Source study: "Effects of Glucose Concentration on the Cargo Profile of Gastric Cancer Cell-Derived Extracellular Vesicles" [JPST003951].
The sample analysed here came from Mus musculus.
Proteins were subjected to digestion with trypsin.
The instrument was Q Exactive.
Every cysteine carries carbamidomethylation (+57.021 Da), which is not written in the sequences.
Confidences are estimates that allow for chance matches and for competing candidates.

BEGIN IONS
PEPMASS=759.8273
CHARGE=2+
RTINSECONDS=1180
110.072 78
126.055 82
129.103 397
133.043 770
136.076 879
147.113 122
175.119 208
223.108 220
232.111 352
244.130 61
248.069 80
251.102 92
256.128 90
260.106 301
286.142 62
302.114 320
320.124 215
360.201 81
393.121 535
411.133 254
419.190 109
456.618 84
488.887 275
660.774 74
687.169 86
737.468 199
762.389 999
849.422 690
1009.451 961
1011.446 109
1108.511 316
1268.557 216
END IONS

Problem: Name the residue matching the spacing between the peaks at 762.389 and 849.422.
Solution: Gap of 87.033 observed, consistent with residue mass 87.032 for serine (S).

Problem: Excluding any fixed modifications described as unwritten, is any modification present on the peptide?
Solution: Negative.

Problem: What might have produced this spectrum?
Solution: YSCVCSPGFTGQR - high, 99%

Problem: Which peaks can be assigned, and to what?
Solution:
- C(cam) immonium, 133.043
- Y immonium, 136.076
- y1, 175.119
- a2, 223.108
- int CV-28, 232.111
- int SC, 248.069
- b2, 251.102
- int CV, 260.106
- y3, 360.201
- b3-18, 393.121
- b3, 411.133
- y7, 762.389
- y8, 849.422
- y9, 1009.451
- y10, 1108.511
- y11, 1268.557